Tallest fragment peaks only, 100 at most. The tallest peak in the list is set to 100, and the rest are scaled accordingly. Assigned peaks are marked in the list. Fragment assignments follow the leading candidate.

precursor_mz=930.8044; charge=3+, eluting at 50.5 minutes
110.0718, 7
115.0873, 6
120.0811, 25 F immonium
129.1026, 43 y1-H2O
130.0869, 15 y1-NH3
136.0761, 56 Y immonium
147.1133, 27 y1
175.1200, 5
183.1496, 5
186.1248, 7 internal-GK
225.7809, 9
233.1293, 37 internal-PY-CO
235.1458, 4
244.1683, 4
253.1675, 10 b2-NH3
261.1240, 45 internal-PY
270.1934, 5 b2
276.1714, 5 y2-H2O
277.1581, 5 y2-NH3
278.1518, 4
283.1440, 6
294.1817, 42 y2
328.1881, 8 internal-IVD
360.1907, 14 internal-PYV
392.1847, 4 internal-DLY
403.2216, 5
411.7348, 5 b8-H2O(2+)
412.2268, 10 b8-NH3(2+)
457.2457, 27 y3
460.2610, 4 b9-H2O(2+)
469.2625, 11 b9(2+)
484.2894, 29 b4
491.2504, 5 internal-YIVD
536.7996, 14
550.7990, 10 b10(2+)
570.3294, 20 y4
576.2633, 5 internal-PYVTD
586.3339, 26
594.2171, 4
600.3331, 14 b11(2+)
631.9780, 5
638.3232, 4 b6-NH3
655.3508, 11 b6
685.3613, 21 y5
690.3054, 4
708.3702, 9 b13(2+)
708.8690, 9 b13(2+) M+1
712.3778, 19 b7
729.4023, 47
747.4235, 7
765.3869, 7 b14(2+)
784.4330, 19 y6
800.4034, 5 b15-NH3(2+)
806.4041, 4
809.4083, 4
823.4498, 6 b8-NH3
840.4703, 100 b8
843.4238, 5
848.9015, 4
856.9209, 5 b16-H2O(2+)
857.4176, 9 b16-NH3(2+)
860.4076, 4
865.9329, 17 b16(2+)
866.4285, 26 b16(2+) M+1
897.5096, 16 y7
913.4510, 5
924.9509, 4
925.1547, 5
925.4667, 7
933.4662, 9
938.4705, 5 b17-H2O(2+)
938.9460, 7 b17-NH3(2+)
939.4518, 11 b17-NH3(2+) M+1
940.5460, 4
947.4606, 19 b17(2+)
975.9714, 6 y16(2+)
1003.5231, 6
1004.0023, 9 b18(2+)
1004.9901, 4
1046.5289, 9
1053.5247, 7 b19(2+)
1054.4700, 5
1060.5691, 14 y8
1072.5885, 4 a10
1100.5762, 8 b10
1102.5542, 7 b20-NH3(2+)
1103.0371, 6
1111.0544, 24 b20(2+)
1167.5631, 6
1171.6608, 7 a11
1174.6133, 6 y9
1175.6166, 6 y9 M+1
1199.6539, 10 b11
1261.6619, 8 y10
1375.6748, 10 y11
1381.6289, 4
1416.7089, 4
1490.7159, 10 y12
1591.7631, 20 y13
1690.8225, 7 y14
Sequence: LRVDGNGKPYVTDNSNYIVDLYFK (prob. 0.99)
Formula: C127H192N32O39
Calculated mass: 2789.4024 Da
Mass error: -4.0 ppm
Explained intensity: 79%
Bonds covered: 20 of 23
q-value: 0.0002
Precursor neutral mass: 2789.391 Da
Order not fixed by the main ion series: L1-R2, V3-D4, G5-N6

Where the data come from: Proteins were digested with trypsin. How were the ions fragmented? By HCD.